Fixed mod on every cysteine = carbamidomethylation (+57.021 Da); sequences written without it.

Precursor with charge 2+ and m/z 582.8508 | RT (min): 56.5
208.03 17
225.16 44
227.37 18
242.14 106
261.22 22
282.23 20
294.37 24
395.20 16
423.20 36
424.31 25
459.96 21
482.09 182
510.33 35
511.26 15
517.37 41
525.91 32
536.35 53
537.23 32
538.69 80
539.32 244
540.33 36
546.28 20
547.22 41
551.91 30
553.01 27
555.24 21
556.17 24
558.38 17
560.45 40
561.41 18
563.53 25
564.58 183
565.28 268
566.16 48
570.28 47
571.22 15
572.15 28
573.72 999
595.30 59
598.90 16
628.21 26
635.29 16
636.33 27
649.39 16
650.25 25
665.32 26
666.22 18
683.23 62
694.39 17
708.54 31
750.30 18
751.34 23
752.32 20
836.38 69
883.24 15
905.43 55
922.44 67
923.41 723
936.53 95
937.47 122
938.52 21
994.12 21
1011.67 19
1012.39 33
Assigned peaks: y2 +EK(+6) 282.23, y4 +SI 482.09, y5 +L 595.30, y7 +QL 836.38, y8 +S 923.41, b2 +LQ 242.14, b5 +SQL 570.28, b6 +L 683.23, b9 +SIE 1012.39, y8-H2O 905.43, b6-H2O 665.32, precursor-H2O^2+ 573.72, b5 isotope 571.22
Call: LQSQLLSIEK(+6) (50%); LQSQLLSLEK(+6) (50%)
The I/L forms fit the peaks equally well.

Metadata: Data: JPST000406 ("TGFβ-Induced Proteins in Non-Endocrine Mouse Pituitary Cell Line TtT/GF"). The sample was obtained from Mus musculus. Sample details: strain: TtT/GF; material: cultured cells; silac mix: vehicle (light) and TGFβ (heavy); fraction: fraction 11. Digestion: trypsin. Tandem mass spectra were obtained on LTQ Orbitrap. Fragment tolerance: 0.5 m/z.